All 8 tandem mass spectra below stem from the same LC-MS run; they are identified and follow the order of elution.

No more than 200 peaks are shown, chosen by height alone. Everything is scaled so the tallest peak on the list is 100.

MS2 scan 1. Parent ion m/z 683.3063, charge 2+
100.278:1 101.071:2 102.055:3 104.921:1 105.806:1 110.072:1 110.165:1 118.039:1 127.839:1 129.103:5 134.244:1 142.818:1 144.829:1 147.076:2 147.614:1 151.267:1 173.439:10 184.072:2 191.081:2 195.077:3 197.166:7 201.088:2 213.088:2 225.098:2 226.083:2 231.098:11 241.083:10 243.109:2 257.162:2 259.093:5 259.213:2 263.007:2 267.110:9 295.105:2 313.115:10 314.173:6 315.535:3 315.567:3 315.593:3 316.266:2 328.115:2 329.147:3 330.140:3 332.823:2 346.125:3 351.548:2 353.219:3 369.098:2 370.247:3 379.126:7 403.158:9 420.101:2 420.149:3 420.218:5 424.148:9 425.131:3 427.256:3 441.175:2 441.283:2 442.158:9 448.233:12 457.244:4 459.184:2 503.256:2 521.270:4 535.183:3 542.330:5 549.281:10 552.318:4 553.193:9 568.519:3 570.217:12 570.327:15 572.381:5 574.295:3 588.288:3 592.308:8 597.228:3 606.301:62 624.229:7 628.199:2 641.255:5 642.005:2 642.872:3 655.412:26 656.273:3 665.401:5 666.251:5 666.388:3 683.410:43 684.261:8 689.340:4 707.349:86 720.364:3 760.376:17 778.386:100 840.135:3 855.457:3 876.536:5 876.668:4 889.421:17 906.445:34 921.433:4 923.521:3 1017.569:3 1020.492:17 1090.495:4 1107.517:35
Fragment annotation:
| m/z | ion |
|---|---|
| 448.23 | y3 |
| 549.28 | y4 |
| 606.30 | y5 |
| 707.35 | y6 |
| 778.39 | y7 |
| 906.45 | y8 |
| 1020.49 | y9 |
| 1107.52 | y10 |
| 259.09 | b2 |
| 346.13 | b3 |
| 588.29 | y5-H2O |
| 689.34 | y6-H2O |
| 760.38 | y7-H2O |
| 889.42 | y8-NH3 |
| 1090.50 | y10-NH3 |
| 241.08 | b2-H2O |
| 328.12 | b3-H2O |
| 442.16 | b4-H2O |
| 570.22 | b5-H2O |
| 641.26 | b6-H2O |
| 102.06 | a1 |
| 231.10 | a2 |
| 243.11 | internal NQ |
| 330.14 | internal SNQ |
| 459.18 | internal ESNQ |
| 101.07 | immonium Q |
Match: EESNQATGTSRW (confident)
Stretches of unproven order: S10-W12

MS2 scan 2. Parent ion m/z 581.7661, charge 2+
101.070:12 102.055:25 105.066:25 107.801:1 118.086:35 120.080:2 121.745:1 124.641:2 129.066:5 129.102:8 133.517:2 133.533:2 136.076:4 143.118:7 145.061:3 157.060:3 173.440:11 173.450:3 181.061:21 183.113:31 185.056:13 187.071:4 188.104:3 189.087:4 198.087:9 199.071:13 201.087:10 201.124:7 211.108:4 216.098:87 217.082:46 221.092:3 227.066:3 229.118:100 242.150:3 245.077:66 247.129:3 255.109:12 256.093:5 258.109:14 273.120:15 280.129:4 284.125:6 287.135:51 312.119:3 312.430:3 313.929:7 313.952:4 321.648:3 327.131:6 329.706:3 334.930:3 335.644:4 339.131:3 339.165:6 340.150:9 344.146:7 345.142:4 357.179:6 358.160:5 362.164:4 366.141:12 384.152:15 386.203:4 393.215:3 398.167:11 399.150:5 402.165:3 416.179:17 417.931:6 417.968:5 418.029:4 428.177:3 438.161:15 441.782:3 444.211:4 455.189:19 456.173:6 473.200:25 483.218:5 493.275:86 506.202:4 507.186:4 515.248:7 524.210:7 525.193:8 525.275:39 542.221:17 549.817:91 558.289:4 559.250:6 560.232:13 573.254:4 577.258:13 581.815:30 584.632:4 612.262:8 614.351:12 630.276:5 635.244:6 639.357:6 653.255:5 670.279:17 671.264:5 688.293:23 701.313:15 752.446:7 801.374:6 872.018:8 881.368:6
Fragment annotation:
| m/z | ion |
|---|---|
| 118.09 | y1 |
| 247.13 | y2 |
| 216.10 | b2 |
| 287.14 | b3 |
| 416.18 | b4 |
| 473.20 | b5 |
| 560.23 | b6 |
| 688.29 | b7 |
| 801.37 | b8 |
| 229.12 | y2-H2O |
| 344.15 | y3-H2O |
| 198.09 | b2-H2O |
| 199.07 | b2-NH3 |
| 398.17 | b4-H2O |
| 399.15 | b4-NH3 |
| 455.19 | b5-H2O |
| 456.17 | b5-NH3 |
| 542.22 | b6-H2O |
| 670.28 | b7-H2O |
| 671.26 | b7-NH3 |
| 188.10 | a2 |
| 573.25 | parent-NH3++ |
| 255.11 | internal GSQ-H2O |
| 258.11 | internal AEG |
| 273.12 | internal GSQ |
| 340.15 | internal LDE-H2O |
| 345.14 | internal AEGS |
| 357.18 | internal QLD |
| 358.16 | internal LDE |
| 386.20 | internal GSQL |
| 402.17 | internal EGSQ |
| 444.21 | internal SQLD |
| 101.07 | immonium Q |
| 102.06 | immonium E |
Match: SQAEGSQLDEV (confident)
Stretches of unproven order: S1-Q2

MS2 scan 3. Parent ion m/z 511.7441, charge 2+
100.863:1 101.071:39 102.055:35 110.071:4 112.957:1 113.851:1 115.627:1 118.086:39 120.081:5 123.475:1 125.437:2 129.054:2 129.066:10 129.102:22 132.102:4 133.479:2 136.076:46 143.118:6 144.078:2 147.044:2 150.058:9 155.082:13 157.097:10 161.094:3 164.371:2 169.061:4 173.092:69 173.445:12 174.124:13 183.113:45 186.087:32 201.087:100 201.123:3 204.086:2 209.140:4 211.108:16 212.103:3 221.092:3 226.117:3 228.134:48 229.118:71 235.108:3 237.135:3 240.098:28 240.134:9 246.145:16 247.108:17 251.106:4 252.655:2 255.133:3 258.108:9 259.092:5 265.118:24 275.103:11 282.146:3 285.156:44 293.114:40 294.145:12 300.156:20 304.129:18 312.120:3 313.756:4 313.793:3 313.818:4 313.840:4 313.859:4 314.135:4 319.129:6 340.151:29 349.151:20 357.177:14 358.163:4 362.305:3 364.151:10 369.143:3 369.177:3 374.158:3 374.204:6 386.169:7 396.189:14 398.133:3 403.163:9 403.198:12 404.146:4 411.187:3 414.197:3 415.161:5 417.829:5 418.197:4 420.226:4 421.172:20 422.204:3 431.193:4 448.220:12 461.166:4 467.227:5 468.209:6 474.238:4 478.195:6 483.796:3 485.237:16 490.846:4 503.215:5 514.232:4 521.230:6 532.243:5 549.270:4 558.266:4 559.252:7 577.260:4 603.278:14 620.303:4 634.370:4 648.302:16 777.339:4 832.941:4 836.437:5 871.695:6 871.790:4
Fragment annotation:
| m/z | ion |
|---|---|
| 118.09 | y1 |
| 246.15 | y2 |
| 201.09 | b2 |
| 300.16 | b3 |
| 357.18 | b4 |
| 485.24 | b5 |
| 648.30 | b6 |
| 777.34 | b7 |
| 228.13 | y2-H2O |
| 229.12 | y2-NH3 |
| 358.16 | y3-NH3 |
| 521.23 | y4-NH3 |
| 282.15 | b3-H2O |
| 467.23 | b5-H2O |
| 468.21 | b5-NH3 |
| 173.09 | a2 |
| 620.30 | a6 |
| 285.16 | internal VGQ |
| 349.15 | internal GQY |
| 403.16 | internal QYE-H2O |
| 414.20 | internal EVGQ |
| 421.17 | internal QYE |
| 448.22 | internal VGQY |
| 478.20 | internal GQYE |
| 101.07 | immonium Q |
| 102.06 | immonium E |
| 136.08 | immonium Y |
Match: AEVGQYEQV (confident)
Stretches of unproven order: A1-E2

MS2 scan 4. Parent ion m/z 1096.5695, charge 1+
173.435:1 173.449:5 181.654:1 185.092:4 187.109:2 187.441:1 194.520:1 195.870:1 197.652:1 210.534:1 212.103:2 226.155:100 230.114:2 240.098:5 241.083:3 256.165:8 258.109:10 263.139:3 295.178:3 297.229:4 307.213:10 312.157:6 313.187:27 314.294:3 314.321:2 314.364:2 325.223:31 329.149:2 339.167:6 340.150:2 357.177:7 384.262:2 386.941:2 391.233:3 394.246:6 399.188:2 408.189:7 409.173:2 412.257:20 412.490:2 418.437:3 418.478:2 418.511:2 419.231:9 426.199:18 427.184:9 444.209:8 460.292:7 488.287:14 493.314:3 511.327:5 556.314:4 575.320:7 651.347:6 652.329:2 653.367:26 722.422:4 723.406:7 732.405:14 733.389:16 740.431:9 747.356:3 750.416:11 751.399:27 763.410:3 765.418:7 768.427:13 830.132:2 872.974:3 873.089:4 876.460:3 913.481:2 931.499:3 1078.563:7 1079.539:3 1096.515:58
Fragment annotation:
| m/z | ion |
|---|---|
| 329.15 | y2 |
| 556.31 | y4 |
| 653.37 | y5 |
| 258.11 | b2 |
| 357.18 | b3 |
| 444.21 | b4 |
| 768.43 | b7 |
| 426.20 | b4-H2O |
| 427.18 | b4-NH3 |
| 651.35 | b6-H2O |
| 652.33 | b6-NH3 |
| 750.42 | b7-H2O |
| 751.40 | b7-NH3 |
| 913.48 | b8-H2O |
| 230.11 | a2 |
| 740.43 | a7 |
| 1078.56 | parent-H2O |
| 1079.54 | parent-NH3 |
| 295.18 | internal SPK-H2O |
| 313.19 | internal SPK |
| 325.22 | internal PKV |
| 391.23 | internal KVY |
| 412.26 | internal VSPK |
| 488.29 | internal PKVY |
Match: QEVSPKVYF (confident)
Stretches of unproven order: Q1-E2, K6-V7, Y8-F9

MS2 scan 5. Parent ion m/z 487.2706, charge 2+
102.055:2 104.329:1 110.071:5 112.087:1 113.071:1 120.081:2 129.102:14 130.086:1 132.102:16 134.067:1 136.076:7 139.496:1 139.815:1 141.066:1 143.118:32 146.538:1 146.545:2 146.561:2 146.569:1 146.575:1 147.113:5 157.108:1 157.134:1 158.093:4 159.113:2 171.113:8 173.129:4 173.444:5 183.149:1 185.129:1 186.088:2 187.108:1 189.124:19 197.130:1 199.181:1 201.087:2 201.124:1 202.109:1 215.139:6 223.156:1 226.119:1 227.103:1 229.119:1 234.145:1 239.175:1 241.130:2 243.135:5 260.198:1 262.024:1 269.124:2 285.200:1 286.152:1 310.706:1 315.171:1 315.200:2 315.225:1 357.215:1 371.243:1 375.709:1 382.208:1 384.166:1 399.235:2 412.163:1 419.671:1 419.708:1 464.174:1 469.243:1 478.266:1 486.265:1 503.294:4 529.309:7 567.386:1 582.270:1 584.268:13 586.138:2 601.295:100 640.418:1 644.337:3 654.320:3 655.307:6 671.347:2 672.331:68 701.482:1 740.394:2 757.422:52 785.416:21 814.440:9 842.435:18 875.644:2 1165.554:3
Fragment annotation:
| m/z | ion |
|---|---|
| 132.10 | y1 |
| 189.12 | y2 |
| 286.15 | b2 |
| 399.24 | b3 |
| 601.30 | b5 |
| 672.33 | b6 |
| 785.42 | b7 |
| 842.44 | b8 |
| 171.11 | y2-H2O |
| 269.12 | b2-NH3 |
| 382.21 | b3-NH3 |
| 469.24 | b4-NH3 |
| 584.27 | b5-NH3 |
| 654.32 | b6-H2O |
| 655.31 | b6-NH3 |
| 371.24 | a3 |
| 644.34 | a6 |
| 757.42 | a7 |
| 814.44 | a8 |
| 478.27 | parent-H2O++ |
| 157.13 | internal AL-CO |
| 173.13 | internal LS-CO |
| 185.13 | internal AL |
| 201.12 | internal LS |
| 215.14 | internal EL-CO |
| 243.14 | internal EL |
| 102.06 | immonium E |
| 112.09 | immonium R-NH3 |
Match: RELSDALGI (confident)
Stretches of unproven order: R1-E2, S4-D5

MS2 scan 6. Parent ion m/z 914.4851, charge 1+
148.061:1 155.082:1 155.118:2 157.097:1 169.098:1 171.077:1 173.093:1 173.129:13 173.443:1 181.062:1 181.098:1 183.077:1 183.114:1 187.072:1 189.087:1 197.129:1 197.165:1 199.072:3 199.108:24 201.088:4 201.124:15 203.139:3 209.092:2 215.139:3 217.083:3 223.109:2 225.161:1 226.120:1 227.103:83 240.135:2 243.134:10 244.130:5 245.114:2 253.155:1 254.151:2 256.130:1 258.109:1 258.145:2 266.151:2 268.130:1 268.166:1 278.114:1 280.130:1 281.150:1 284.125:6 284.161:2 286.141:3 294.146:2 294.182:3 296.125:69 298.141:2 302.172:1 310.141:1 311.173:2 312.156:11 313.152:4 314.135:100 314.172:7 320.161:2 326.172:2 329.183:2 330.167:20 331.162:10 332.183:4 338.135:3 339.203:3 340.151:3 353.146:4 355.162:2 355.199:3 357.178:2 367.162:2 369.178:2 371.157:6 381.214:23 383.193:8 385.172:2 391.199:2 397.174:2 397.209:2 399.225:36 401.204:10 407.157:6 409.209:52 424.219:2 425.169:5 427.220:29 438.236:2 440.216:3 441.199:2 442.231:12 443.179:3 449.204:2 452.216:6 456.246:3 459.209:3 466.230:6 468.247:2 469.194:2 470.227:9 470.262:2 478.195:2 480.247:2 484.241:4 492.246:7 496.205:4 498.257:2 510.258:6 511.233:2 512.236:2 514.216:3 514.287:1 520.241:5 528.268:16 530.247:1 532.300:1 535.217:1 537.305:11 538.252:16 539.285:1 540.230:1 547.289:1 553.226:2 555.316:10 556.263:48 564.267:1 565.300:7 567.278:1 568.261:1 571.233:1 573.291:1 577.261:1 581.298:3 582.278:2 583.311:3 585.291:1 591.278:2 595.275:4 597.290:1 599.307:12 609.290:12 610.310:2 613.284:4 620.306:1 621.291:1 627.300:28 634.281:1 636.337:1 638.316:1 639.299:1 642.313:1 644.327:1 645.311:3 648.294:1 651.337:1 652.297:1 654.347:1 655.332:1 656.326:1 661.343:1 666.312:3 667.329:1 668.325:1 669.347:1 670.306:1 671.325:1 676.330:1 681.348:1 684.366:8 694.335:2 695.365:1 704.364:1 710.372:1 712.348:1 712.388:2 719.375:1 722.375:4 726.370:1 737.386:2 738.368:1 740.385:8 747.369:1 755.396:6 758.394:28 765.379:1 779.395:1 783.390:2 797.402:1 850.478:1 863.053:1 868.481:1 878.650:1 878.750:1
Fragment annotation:
| m/z | ion |
|---|---|
| 203.14 | y2 |
| 332.18 | y3 |
| 532.30 | y5 |
| 661.34 | y6 |
| 758.39 | y7 |
| 157.10 | b2 |
| 254.15 | b3 |
| 383.19 | b4 |
| 470.23 | b5 |
| 583.31 | b6 |
| 712.35 | b7 |
| 783.39 | b8 |
| 314.17 | y3-H2O |
| 514.29 | y5-H2O |
| 740.39 | y7-H2O |
| 452.22 | b5-H2O |
| 565.30 | b6-H2O |
| 765.38 | b8-H2O |
| 355.20 | a4 |
| 442.23 | a5 |
| 555.32 | a6 |
| 755.40 | a8 |
Match: GVPESIEAL (probable)
Stretches of unproven order: G1-V2

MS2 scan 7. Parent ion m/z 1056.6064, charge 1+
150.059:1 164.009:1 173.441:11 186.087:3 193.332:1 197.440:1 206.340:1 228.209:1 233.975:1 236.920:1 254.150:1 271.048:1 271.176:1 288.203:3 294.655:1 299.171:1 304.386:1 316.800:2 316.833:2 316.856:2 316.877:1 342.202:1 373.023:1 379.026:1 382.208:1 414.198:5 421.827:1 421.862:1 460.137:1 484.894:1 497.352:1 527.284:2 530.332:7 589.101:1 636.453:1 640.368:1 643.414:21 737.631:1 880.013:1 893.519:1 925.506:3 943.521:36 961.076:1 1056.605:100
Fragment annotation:
| m/z | ion |
|---|---|
| 288.20 | y2 |
| 530.33 | y4 |
| 643.41 | y5 |
| 186.09 | b2 |
| 299.17 | b3 |
| 414.20 | b4 |
| 527.28 | b5 |
| 640.37 | b6 |
| 925.51 | b8 |
| 271.18 | a3 |
| 1056.61 | parent |
| 342.20 | internal IDL |
Match: GQIDLLERL (confident)
Stretches of unproven order: G1-Q2

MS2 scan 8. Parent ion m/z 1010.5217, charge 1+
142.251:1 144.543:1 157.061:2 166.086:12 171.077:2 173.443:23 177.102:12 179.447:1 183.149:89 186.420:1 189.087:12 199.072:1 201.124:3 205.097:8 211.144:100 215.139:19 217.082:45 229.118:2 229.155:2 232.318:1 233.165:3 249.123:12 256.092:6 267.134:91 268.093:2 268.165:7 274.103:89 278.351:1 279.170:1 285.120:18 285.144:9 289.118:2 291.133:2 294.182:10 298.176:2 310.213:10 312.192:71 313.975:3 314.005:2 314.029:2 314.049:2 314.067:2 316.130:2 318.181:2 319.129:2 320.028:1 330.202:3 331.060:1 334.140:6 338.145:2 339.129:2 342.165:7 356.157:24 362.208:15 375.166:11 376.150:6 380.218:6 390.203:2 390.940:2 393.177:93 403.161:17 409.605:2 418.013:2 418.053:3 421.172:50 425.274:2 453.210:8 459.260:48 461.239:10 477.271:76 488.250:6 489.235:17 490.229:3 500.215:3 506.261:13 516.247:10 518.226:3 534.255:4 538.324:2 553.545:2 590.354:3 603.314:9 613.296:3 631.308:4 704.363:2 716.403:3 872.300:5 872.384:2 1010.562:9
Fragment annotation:
| m/z | ion |
|---|---|
| 166.09 | y1 |
| 267.13 | y2 |
| 380.22 | y3 |
| 477.27 | y4 |
| 590.35 | y5 |
| 217.08 | b2 |
| 274.10 | b3 |
| 421.17 | b4 |
| 534.26 | b5 |
| 631.31 | b6 |
| 249.12 | y2-H2O |
| 362.21 | y3-H2O |
| 459.26 | y4-H2O |
| 403.16 | b4-H2O |
| 516.25 | b5-H2O |
| 613.30 | b6-H2O |
| 189.09 | a2 |
| 393.18 | a4 |
| 506.26 | a5 |
| 603.31 | a6 |
| 294.18 | internal PLT-H2O |
| 312.19 | internal PLT |
| 316.13 | internal EGF-H2O |
| 318.18 | internal GFI |
| 334.14 | internal EGF |
| 425.27 | internal IPLT |
Match: SEGFIPLTF (confident)
Stretches of unproven order: S1-E2

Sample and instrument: Sampled organism(s): Homo sapiens. HLA class I immunopeptidome of a patient-derived epithelioid mesothelioma cell line, explored to find candidate tumor antigens (cancer testis antigens, endogenous retrovirus-derived and modified peptides) for vaccines. HLA-I peptides were immunoprecipitated from one cell line and fractionated into 10 pooled RP-HPLC fractions, each analysed by LC-MS/MS. Take into account that no protease digestion was applied to these peptides. Which instrument? Orbitrap Fusion.